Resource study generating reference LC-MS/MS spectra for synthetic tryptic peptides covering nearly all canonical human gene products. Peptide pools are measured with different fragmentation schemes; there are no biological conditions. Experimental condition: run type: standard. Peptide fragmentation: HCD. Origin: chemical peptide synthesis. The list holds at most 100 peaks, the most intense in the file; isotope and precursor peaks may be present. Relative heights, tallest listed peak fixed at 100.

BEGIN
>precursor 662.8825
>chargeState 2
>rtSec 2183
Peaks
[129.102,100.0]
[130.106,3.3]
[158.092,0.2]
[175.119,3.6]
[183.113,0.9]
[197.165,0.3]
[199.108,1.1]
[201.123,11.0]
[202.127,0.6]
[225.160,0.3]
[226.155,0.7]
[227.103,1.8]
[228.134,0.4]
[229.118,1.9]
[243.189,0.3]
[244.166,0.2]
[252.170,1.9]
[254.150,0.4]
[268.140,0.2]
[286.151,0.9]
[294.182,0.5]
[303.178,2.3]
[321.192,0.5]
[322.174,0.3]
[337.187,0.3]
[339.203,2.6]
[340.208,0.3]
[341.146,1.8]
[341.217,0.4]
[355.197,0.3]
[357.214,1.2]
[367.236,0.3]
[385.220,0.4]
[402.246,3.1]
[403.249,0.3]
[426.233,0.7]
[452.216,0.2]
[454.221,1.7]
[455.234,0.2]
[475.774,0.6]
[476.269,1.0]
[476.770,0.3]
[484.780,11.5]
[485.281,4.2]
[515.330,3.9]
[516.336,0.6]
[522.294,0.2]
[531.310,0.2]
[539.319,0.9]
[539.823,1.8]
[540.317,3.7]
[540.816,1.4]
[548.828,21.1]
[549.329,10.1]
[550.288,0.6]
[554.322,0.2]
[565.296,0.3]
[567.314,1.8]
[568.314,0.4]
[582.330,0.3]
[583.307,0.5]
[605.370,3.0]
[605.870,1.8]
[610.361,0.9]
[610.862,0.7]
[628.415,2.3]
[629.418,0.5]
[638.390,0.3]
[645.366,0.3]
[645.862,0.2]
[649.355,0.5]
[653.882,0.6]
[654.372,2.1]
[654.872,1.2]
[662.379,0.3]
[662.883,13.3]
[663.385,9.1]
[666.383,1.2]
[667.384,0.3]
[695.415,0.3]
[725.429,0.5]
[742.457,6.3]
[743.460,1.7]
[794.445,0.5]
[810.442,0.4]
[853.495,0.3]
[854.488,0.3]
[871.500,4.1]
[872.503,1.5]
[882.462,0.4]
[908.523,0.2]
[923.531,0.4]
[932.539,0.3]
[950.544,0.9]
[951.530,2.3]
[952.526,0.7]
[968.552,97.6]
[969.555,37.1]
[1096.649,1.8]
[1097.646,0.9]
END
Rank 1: DLKPENLLVQR, 0.99
Molecular formula: C58H101N17O18 | Calculated monoisotopic mass: 1323.7510 Da | Mass error: -0.5 ppm | Matched intensity: 71% | Bond coverage: 10 of 10 | Neutral mass: 1323.750 Da
Interpreted peaks: 175.119 = y1, 303.178 = y2, 402.246 = y3, 515.330 = y4, 628.415 = y5, 742.457 = y6, 871.500 = y7, 968.552 = y8, 484.780 = y8^2, 1096.649 = y9, 548.828 = y9^2, 605.370 = y10^2, 229.118 = b2, 357.214 = b3, 583.307 = b5, 810.442 = b7, 158.092 = y1-17, 286.151 = y2-17, 385.220 = y3-17, 725.429 = y6-17, 853.495 = y7-18, 950.544 = y8-18, 951.530 = y8-17, 475.774 = y8-18^2, 476.269 = y8-17^2, 539.823 = y9-18^2, 540.317 = y9-17^2, 339.203 = b3-18, 565.296 = b5-18, 567.314 = b10-17^2, 201.123 = a2, 653.882 = p-18^2, 654.372 = p-17^2, 662.883 = p^2, 199.108 = PE-28 internal, 226.155 = KP internal, 227.103 = PE internal, 228.134 = NL internal, 337.187 = KPE-18 internal, 341.146 = PEN internal, 341.217 = NLL internal, 355.197 = KPE internal, 666.383 = PENLLV internal, 202.127 = a2 13C, 340.208 = b3-18 13C, 403.249 = y3 13C, 476.770 = y8-17^2 13C, 485.281 = y8^2 13C, 516.336 = y4 13C, 540.816 = y9-17^2 13C, 549.329 = y9^2 13C, 605.870 = y10^2 13C, 629.418 = y5 13C, 654.872 = p-17^2 13C, 663.385 = p^2 13C, 667.384 = PENLLV internal 13C, 743.460 = y6 13C, 872.503 = y7 13C, 952.526 = y8-17 13C, 969.555 = y8 13C, 1097.646 = y9 13C